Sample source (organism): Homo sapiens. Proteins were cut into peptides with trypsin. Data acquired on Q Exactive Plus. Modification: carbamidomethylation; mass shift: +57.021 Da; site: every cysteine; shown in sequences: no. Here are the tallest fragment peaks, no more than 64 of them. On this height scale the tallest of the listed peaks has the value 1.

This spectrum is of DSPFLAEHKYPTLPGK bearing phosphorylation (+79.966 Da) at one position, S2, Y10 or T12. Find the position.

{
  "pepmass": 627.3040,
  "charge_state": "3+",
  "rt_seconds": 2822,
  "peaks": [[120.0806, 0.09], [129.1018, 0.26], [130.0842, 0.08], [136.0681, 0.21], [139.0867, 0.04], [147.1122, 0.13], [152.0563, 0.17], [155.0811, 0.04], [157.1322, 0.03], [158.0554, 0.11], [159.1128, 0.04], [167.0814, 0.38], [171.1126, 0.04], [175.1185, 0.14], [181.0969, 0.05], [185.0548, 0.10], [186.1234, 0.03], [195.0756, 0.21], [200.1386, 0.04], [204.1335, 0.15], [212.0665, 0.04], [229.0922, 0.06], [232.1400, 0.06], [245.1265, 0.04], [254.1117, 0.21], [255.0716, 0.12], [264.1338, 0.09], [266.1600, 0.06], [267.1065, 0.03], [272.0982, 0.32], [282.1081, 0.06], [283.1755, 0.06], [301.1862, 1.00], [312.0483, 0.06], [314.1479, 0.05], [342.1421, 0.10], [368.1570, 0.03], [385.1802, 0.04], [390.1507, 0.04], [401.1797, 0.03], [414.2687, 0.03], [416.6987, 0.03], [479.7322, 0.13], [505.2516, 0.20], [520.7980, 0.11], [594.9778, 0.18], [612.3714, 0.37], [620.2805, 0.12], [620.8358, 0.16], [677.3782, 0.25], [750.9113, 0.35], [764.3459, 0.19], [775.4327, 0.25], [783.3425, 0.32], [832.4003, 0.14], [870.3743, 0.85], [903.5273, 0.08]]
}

Result: site S2, DS(+79.97)PFLAEHKYPTLPGK. Localization to S2 is in line with y12^2 at 677.3782, y13^2 at 750.9113 and y7 at 775.4327; localization to Y10 is not. When tested against y6 at 612.3714, y13^2 at 750.9113 and y7 at 775.4327, the placement at S2 holds and the placement at T12 does not.

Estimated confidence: 99%
Fragment ions: imm F (120.0806), y1-H2O (129.1018), y1-NH3 (130.0842), y1 (147.1122), b2-H3PO4 (185.0548), y2-H2O (186.1234), y2 (204.1335), b3-H3PO4 (282.1081), y3-H2O (283.1755), y3 (301.1862), y4 (414.2687), y9^2 (520.7980), y6 (612.3714), y11^2 (620.8358), y12^2 (677.3782), y13^2 (750.9113), y7 (775.4327), y8 (903.5273)